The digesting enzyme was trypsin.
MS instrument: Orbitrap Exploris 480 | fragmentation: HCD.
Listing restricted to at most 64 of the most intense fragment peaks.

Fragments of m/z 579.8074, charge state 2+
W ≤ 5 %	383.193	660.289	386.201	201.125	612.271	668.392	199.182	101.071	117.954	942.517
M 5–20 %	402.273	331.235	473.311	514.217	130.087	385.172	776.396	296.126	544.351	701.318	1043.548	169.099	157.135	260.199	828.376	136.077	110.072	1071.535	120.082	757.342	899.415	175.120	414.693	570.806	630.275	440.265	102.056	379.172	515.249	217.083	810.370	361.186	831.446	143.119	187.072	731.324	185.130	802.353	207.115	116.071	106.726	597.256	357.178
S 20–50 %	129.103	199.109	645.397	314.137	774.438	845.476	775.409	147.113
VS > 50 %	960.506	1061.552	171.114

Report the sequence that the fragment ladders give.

Neutral precursor mass: 1157.600 Da, from m/z 579.8074 at charge 2+.

Reading the y ions from the C-terminus, with water plus a proton (19.018) as the start:
y1 147.113: +128.095 = K
y2 260.199: +113.086 = L/I
y3 331.235: +71.036 = A
y4 402.273: +71.038 = A
y5 473.311: +71.038 = A
y6 544.351: +71.040 = A
y7 645.397: +101.046 = T
y8 774.438: +129.041 = E
y9 845.476: +71.038 = A
y10 960.506: +115.030 = D
y11 1061.552: +101.046 = T
Last y ion to whole peptide (MH+): 97.06 = P

b-ion series, N-terminus onward, starting at 1.007 (a proton):
b2 199.109: +198.102 = maybe P + T; order not shown
b3 314.137: +115.028 = D
b4 385.172: +71.035 = A
b5 514.217: +129.045 = E
b? 757.342: +243.125 = maybe D + K, or R + S; order not shown
b? 828.376: +71.034 = A
b? 899.415: +71.039 = A
Final b -> MH+ less water: 241.18 = maybe K + L/I; order not shown

It matches PTDAETAAAALK, which is 1157.593 Da by calculation. These steps cannot tell L from I.

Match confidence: 0.99
Marked peaks:
102.056 → immonium E
129.103 → y1-H2O
130.087 → y1-NH3
147.113 → y1
157.135 → internal AL-CO
171.114 → a2
185.130 → internal AL
187.072 → internal DA
199.109 → b2
217.083 → internal TD
260.199 → y2
296.126 → b3-H2O
314.137 → b3
331.235 → y3
357.178 → a4
385.172 → b4
402.273 → y4
473.311 → y5
514.217 → b5
544.351 → y6
570.806 → precursor-H2O²⁺
597.256 → b6-H2O
645.397 → y7
757.342 → b8
774.438 → y8
810.370 → b9-H2O
828.376 → b9
845.476 → y9
899.415 → b10
960.506 → y10
1043.548 → y11-H2O
1061.552 → y11